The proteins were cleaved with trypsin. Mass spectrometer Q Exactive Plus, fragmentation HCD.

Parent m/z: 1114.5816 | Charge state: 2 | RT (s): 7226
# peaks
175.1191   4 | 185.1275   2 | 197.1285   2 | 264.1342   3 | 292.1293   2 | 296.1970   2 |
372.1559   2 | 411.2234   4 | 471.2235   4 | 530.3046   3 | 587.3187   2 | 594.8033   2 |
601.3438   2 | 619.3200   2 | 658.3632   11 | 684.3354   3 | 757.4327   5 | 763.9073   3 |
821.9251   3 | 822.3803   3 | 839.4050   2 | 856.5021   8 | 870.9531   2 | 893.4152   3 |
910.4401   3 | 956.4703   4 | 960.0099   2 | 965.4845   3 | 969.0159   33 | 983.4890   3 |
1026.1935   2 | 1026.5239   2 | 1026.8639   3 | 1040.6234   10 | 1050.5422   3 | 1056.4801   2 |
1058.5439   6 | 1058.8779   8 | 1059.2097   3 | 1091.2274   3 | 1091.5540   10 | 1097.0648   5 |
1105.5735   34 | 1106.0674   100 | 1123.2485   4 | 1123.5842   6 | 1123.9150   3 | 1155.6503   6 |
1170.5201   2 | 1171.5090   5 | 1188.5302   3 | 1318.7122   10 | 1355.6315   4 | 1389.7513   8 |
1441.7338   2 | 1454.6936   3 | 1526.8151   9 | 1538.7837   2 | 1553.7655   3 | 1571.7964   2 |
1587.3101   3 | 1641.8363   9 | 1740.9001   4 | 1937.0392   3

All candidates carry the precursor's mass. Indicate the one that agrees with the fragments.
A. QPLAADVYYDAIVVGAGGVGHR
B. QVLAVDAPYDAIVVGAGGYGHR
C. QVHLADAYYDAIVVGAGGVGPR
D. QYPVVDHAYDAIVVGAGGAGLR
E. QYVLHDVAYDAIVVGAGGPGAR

D (QYPVVDHAYDAIVVGAGGAGLR).

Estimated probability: 99%
Assignments:
- y1, 175.1191
- AI internal, 185.1275
- PV internal, 197.1285
- a2, 264.1342
- b2, 292.1293
- PVV internal, 296.1970
- b3-NH3, 372.1559
- PVVD internal, 411.2234
- b4-NH3, 471.2235
- y6, 530.3046
- b5, 587.3187
- y7, 601.3438
- PVVDHA internal, 619.3200
- y8, 658.3632
- b6-H2O, 684.3354
- y9, 757.4327
- y16 2+, 763.9073
- b7-NH3, 822.3803
- b7, 839.4050
- y10, 856.5021
- y18 2+, 870.9531
- b8-NH3, 893.4152
- b8, 910.4401
- y20-H2O 2+, 960.0099
- y20 2+, 969.0159
- y12, 1040.6234
- y21 2+, 1050.5422
- b9-NH3, 1056.4801
- prec-H2O 2+, 1105.5735
- prec-NH3 2+, 1106.0674
- y13, 1155.6503
- b10-H2O, 1170.5201
- b10-NH3, 1171.5090
- b10, 1188.5302
- y14, 1318.7122
- b12-NH3, 1355.6315
- y15, 1389.7513
- b13-NH3, 1454.6936
- y16, 1526.8151
- b14-NH3, 1553.7655
- y17, 1641.8363
- y18, 1740.9001
- y20, 1937.0392